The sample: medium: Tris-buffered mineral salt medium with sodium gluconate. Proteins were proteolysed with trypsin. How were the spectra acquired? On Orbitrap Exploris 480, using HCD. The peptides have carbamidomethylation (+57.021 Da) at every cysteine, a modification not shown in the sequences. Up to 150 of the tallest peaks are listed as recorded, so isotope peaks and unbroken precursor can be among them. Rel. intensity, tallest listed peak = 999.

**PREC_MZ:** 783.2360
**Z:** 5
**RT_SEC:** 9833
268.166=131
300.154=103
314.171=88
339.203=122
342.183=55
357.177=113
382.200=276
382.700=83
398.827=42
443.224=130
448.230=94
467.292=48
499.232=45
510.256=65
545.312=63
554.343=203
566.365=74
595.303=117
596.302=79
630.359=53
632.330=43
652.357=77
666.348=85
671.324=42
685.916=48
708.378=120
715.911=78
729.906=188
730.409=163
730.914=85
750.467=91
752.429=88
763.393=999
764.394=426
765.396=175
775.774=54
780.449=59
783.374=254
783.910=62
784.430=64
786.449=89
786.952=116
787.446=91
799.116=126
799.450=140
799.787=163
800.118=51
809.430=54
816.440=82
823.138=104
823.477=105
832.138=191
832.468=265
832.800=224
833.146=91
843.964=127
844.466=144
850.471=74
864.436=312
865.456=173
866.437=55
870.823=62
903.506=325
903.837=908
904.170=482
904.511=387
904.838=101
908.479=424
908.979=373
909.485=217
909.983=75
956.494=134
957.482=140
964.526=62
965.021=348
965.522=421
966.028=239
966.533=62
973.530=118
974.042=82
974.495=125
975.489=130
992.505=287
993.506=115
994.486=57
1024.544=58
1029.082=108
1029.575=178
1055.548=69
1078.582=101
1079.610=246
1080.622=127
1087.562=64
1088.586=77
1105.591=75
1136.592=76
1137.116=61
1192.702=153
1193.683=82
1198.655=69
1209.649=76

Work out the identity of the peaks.
internal PVA = 268.166; internal VVD = 314.171; internal PVAA = 339.203; y6(2+) = 382.200; y6(2+)+i = 382.700; y3 = 448.230; b5 = 554.343; y4 = 595.303; y4+i = 596.302; y5 = 666.348; b13(2+) = 729.906; b13(2+)+i = 730.409; b13(2+)+2i = 730.914; b7 = 750.467; y6 = 763.393; y6+i = 764.394; y6+2i = 765.396; b14(2+) = 786.449; b14(2+)+i = 786.952; b14(2+)+2i = 787.446; b22(3+) = 799.116; b22(3+)+i = 799.450; b22(3+)+2i = 799.787; b22(3+)+3i = 800.118; b23(3+) = 832.138; b23(3+)+i = 832.468; b23(3+)+2i = 832.800; b15(2+) = 843.964; b15(2+)+i = 844.466; y7 = 864.436; b25(3+) = 903.506; b25(3+)+i = 903.837; b25(3+)+2i = 904.170; b25(3+)+3i = 904.511; b16(2+) = 908.479; b16(2+)+i = 908.979; b16(2+)+2i = 909.485; b16(2+)+3i = 909.983; b17-NH3(2+) = 956.494; b17(2+) = 965.021; b17(2+)+i = 965.522; b17(2+)+2i = 966.028; b17(2+)+3i = 966.533; y8-H2O = 974.495; y8-NH3 = 975.489; y8 = 992.505; y8+i = 993.506; b18(2+) = 1029.082; b18(2+)+i = 1029.575; b10 = 1079.610; b10+i = 1080.622; y9-H2O = 1087.562; y9 = 1105.591; b11 = 1192.702

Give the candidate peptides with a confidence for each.
RQIGVPVLTDIHEIDEIKPVAAVVDVLQTPAFLCR (confident)